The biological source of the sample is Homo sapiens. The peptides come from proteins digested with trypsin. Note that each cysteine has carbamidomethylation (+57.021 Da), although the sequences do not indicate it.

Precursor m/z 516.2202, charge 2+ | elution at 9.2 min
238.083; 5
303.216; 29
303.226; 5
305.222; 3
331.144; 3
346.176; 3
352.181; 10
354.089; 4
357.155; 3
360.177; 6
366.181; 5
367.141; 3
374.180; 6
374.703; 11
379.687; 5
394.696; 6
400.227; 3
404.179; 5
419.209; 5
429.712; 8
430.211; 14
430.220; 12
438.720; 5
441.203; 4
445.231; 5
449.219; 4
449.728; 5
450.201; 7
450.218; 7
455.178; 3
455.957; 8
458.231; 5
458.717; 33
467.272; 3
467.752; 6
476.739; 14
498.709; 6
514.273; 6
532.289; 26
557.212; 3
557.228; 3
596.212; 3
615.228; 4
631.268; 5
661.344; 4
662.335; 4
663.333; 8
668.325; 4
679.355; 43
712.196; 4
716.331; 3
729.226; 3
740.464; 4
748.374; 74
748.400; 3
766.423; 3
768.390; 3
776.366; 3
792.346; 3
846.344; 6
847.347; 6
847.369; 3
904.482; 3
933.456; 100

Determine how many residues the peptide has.
It has 8 residues.

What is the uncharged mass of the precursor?
That works out to 1030.426 Da: (m/z − 1.00728) × 2.

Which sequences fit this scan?
GQS[Phospho]FNDKR
Match probability: 0.99
Not ruled out: none

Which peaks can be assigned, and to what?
{"303.216": "y2", "532.289": "y4", "679.355": "y5", "846.344": "y6", "729.226": "b6", "400.227": "y3-H2O", "514.273": "y4-H2O", "661.344": "y5-H2O", "662.335": "y5-NH3", "748.374": "y6-H3PO4", "438.720": "y7-H3PO4++", "712.196": "b6-NH3", "847.347": "y6 isotope"}